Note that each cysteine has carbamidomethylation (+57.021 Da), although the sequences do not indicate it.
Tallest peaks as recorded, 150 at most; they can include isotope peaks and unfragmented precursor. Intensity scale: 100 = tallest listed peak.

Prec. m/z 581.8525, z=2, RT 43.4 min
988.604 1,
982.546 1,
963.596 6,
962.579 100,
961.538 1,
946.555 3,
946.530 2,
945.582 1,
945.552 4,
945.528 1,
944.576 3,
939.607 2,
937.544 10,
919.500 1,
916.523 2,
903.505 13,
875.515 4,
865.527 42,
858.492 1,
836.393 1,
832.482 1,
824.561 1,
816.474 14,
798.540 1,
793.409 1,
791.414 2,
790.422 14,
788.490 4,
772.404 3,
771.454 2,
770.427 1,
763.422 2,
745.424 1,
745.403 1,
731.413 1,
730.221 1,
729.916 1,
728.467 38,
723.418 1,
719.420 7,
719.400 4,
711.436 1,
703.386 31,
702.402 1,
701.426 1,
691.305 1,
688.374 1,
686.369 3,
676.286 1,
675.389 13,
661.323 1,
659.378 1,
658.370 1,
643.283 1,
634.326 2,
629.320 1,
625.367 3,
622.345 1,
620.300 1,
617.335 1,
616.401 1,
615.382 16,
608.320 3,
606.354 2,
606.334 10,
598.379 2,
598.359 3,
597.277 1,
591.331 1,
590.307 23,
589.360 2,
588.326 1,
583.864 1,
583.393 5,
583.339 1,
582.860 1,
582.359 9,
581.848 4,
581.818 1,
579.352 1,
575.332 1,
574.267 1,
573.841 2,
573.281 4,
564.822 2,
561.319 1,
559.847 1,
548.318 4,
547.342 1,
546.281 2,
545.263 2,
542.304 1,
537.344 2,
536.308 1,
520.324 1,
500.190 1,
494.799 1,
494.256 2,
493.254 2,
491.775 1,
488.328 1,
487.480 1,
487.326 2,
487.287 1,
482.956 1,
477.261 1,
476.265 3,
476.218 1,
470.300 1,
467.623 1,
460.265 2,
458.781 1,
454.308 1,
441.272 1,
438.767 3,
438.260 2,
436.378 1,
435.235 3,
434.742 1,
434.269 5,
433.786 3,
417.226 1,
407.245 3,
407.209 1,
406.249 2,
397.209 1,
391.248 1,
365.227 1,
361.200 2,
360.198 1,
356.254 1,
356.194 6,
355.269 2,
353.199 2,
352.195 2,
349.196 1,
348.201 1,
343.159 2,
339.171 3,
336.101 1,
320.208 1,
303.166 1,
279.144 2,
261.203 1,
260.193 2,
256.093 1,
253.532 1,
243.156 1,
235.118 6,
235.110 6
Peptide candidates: {"SLPHLQNLIK": "confident"}
Modified residues: none
Theoretical neutral mass: 1161.6870 Da
Mass error: +3.0 ppm
Share of listed intensity explained: 58%
Cleavages seen: 7 of 9
Interpreted peaks: 487.326 -> y4 | 615.382 -> y5 | 728.467 -> y6 | 865.527 -> y7 | 962.579 -> y8 | 435.235 -> b4 | 548.318 -> b5 | 790.422 -> b7 | 903.505 -> b8 | 355.269 -> y3-H2O | 356.254 -> y3-NH3 | 470.300 -> y4-NH3 | 598.359 -> y5-NH3 | 711.436 -> y6-NH3 | 945.552 -> y8-NH3 | 417.226 -> b4-H2O | 658.370 -> b6-H2O | 772.404 -> b7-H2O | 520.324 -> a5 | 875.515 -> a8 | 581.848 -> parent++ | 235.118 -> int. PH | 348.201 -> int. LPH | 356.194 -> int. LQN | 476.265 -> int. PHLQ | 493.254 -> int. HLQN | 590.307 -> int. PHLQN | 703.386 -> int. PHLQNL | 659.378 -> b6-H2O isotope | 946.555 -> y8-NH3 isotope

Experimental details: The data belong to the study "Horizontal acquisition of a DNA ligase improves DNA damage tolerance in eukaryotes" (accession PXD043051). The sample was obtained from Adineta vaga. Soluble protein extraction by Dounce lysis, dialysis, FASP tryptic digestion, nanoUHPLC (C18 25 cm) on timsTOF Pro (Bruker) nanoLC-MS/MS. Sample conditions: material: whole animal soluble protein extract. Proteolytic enzyme: trypsin. Analysis was carried out on timsTOF Pro.